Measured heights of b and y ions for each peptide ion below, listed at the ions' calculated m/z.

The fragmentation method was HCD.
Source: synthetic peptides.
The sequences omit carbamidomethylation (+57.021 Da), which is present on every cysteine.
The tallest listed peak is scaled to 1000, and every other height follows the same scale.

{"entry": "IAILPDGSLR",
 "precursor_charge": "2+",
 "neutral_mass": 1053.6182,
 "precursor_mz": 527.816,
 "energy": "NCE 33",
 "ions": [[175.119,29,"y1"],[185.128,402,"b2"],[288.203,5,"y2"],[298.213,435,"b3"],[322.672,244,"y6++"],[375.235,3,"y3"],[379.214,43,"y7++"],[411.297,22,"b4"],[432.257,224,"y4"],[435.756,1,"y8++"],[508.349,1,"b5"],[547.283,43,"y5"],[644.336,1000,"y6"],[757.420,226,"y7"],[767.430,1,"b8"],[870.504,151,"y8"],[941.541,67,"y9"]]}

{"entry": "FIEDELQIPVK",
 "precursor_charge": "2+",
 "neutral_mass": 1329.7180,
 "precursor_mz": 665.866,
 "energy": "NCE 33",
 "ions": [[147.113,159,"y1"],[246.181,41,"y2"],[261.160,397,"b2"],[343.234,1000,"y3"],[390.202,75,"b3"],[456.318,209,"y4"],[505.229,45,"b4"],[584.377,128,"y5"],[634.272,27,"b5"],[697.461,161,"y6"],[747.356,20,"b6"],[826.503,117,"y7"],[875.415,27,"b7"],[941.530,315,"y8"],[988.499,21,"b8"],[1070.573,873,"y9"],[1183.657,52,"y10"]]}

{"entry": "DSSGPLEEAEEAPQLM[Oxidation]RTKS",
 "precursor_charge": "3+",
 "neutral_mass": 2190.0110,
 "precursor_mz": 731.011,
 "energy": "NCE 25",
 "ions": [[106.050,8,"y1"],[203.066,294,"b2"],[234.145,14,"y2"],[290.098,27,"b3"],[335.193,10,"y3"],[347.120,123,"b4"],[444.173,22,"b5"],[488.766,193,"y8++"],[491.294,21,"y4"],[524.284,101,"y9++"],[557.257,40,"b6"],[588.806,60,"y10++"],[638.329,28,"y5"],[653.327,132,"y11++"],[686.299,51,"b7"],[688.846,309,"y12++"],[751.413,23,"y6"],[753.367,642,"y13++"],[815.342,21,"b8"],[817.888,719,"y14++"],[874.430,254,"y15++"],[922.957,1000,"y16++"],[951.467,794,"y17++"],[976.524,129,"y8"],[994.983,577,"y18++"],[1043.491,35,"b19++"],[1047.562,41,"y9"],[1176.604,14,"y10"]]}

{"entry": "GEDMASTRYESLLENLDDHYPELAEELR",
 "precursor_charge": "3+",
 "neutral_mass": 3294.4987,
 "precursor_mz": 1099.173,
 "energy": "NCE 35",
 "ions": [[175.119,162,"y1"],[187.071,40,"b2"],[288.203,197,"y2"],[302.098,106,"b3"],[417.246,69,"y3"],[433.139,14,"b4"],[504.176,12,"b5"],[546.288,31,"y4"],[617.325,55,"y5"],[730.409,127,"y6"],[848.357,30,"b8"],[859.452,56,"y7"],[956.505,1000,"y8"],[1088.976,41,"b19++"],[1119.568,231,"y9"],[1140.463,43,"b10"],[1227.495,49,"b11"],[1256.627,88,"y10"],[1340.579,97,"b12"],[1371.654,29,"y11"],[1453.663,47,"b13"],[1486.681,35,"y12"],[1582.705,55,"b14"],[1696.748,26,"b15"],[1924.859,23,"b17"]]}

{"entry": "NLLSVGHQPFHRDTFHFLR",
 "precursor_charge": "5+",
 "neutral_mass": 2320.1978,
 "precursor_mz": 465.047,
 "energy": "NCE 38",
 "ions": [[175.119,441,"y1"],[218.139,22,"y3++"],[228.134,101,"b2"],[286.669,169,"y4++"],[288.203,187,"y2"],[341.218,33,"b3"],[360.203,23,"y5++"],[410.216,29,"y9+++"],[410.727,22,"y6++"],[435.271,508,"y3"],[459.239,35,"y10+++"],[491.590,137,"y11+++"],[546.291,76,"y8++"],[572.330,190,"y4"],[579.962,53,"y13+++"],[598.969,90,"y14+++"],[614.820,177,"y9++"],[615.823,40,"b11++"],[688.355,184,"y10++"],[716.369,18,"b18+++"],[719.399,50,"y5"],[736.881,1000,"y11++"],[800.910,218,"y12++"],[801.910,84,"b14++"],[820.446,127,"y6"],[869.440,35,"y13++"],[897.950,143,"y14++"],[935.473,77,"y7"]]}

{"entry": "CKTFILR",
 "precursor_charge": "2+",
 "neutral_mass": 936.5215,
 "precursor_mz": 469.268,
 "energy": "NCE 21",
 "ions": [[175.119,112,"y1"],[288.203,69,"y2"],[289.133,346,"b2"],[389.253,82,"y6++"],[390.181,99,"b3"],[401.287,61,"y3"],[537.249,17,"b4"],[548.355,247,"y4"],[649.403,1000,"y5"],[763.417,67,"b6"],[777.498,24,"y6"]]}

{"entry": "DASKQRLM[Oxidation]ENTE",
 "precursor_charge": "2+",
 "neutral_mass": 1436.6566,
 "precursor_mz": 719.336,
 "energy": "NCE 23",
 "ions": [[148.060,20,"y1"],[187.071,44,"b2"],[249.108,177,"y2"],[274.103,60,"b3"],[363.151,87,"y3"],[402.198,75,"b4"],[473.742,41,"b8++"],[492.194,104,"y4"],[530.257,68,"b5"],[538.264,168,"b9++"],[582.788,191,"y9++"],[595.285,620,"b10++"],[626.304,414,"y10++"],[639.229,86,"y5"],[645.809,1000,"b11++"],[661.822,793,"y11++"],[686.358,124,"b6"],[752.313,60,"y6"],[799.442,144,"b7"],[908.414,108,"y7"],[946.477,174,"b8"],[1036.473,171,"y8"],[1075.520,92,"b9"],[1164.568,21,"y9"],[1189.563,44,"b10"]]}

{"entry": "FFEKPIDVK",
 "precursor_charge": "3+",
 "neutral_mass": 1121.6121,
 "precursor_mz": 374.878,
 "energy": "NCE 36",
 "ions": [[147.113,931,"y1"],[246.181,1000,"y2"],[286.176,29,"y5++"],[295.144,49,"b2"],[350.224,11,"y6++"],[361.208,427,"y3"],[424.187,10,"b3"],[474.292,119,"y4"],[571.345,579,"y5"],[699.440,73,"y6"],[828.483,18,"y7"]]}

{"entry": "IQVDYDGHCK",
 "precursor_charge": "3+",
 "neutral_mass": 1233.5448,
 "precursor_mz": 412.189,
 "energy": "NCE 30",
 "ions": [[147.113,250,"y1"],[222.605,39,"y3++"],[242.150,435,"b2"],[307.143,728,"y2"],[308.629,35,"y5++"],[390.161,529,"y6++"],[444.202,238,"y3"],[447.674,427,"y7++"],[497.208,311,"y8++"],[501.224,793,"y4"],[616.251,907,"y5"],[779.314,642,"y6"],[894.341,1000,"y7"],[993.409,45,"y8"]]}

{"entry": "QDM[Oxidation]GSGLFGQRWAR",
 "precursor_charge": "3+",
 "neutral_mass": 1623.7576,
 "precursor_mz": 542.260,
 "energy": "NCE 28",
 "ions": [[175.119,37,"y1"],[244.093,59,"b2"],[246.156,5,"y2"],[294.672,6,"y4++"],[358.701,6,"y5++"],[387.212,118,"y6++"],[391.128,13,"b3"],[432.235,16,"y3"],[460.746,192,"y7++"],[517.288,80,"y8++"],[545.799,667,"y9++"],[589.315,330,"y10++"],[617.826,1000,"y11++"],[691.343,224,"y12++"],[725.830,6,"b13++"],[748.857,137,"y13++"],[1037.436,4,"b10"]]}

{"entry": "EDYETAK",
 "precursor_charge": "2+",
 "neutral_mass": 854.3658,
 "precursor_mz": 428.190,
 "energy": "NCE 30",
 "ions": [[147.113,544,"y1"],[218.150,478,"y2"],[245.077,57,"b2"],[306.155,221,"y5++"],[319.198,1000,"y3"],[408.140,24,"b3"],[448.240,771,"y4"],[611.304,592,"y5"],[726.330,187,"y6"]]}

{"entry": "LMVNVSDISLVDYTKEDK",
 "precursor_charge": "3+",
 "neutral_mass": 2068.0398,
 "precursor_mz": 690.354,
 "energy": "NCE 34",
 "ions": [[147.113,481,"y1"],[245.132,1000,"b2"],[262.140,290,"y2"],[344.200,131,"b3"],[391.182,157,"y3"],[458.243,166,"b4"],[519.277,313,"y4"],[599.304,144,"y10++"],[620.325,242,"y5"],[655.846,217,"y11++"],[756.875,284,"y13++"],[783.388,515,"y6"],[806.409,208,"y14++"],[863.431,107,"y15++"],[898.415,768,"y7"],[904.461,103,"b16++"],[912.965,200,"y16++"],[997.484,609,"y8"],[1110.568,349,"y9"],[1197.600,845,"y10"],[1425.711,212,"y12"],[1512.743,299,"y13"],[1611.811,110,"y14"]]}

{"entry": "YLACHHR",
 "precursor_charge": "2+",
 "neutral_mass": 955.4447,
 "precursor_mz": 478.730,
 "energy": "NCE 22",
 "ions": [[175.119,251,"y1"],[277.155,361,"b2"],[305.137,57,"y4++"],[312.178,177,"y2"],[340.656,700,"y5++"],[348.192,65,"b3"],[397.198,501,"y6++"],[449.237,129,"y3"],[508.222,21,"b4"],[609.267,247,"y4"],[645.281,89,"b5"],[680.305,1000,"y5"],[782.340,170,"b6"],[793.389,73,"y6"]]}

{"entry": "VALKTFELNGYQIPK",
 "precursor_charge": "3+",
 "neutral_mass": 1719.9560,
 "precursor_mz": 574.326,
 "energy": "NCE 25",
 "ions": [[147.113,192,"y1"],[171.113,630,"b2"],[244.166,1000,"y2"],[284.197,71,"b3"],[357.250,191,"y3"],[395.229,185,"b7++"],[410.222,77,"y7++"],[451.771,68,"b8++"],[466.764,41,"y8++"],[485.308,170,"y4"],[513.340,48,"b5"],[537.303,39,"b10++"],[648.372,205,"y5"],[660.408,46,"b6"],[682.864,44,"b12++"],[705.393,755,"y6"],[719.390,176,"y12++"],[739.406,44,"b13++"],[775.932,511,"y13++"],[789.451,795,"b7"],[811.451,375,"y14++"],[819.436,719,"y7"],[902.535,309,"b8"],[932.520,115,"y8"],[1073.599,47,"b10"],[1309.679,45,"y11"],[1364.721,39,"b12"]]}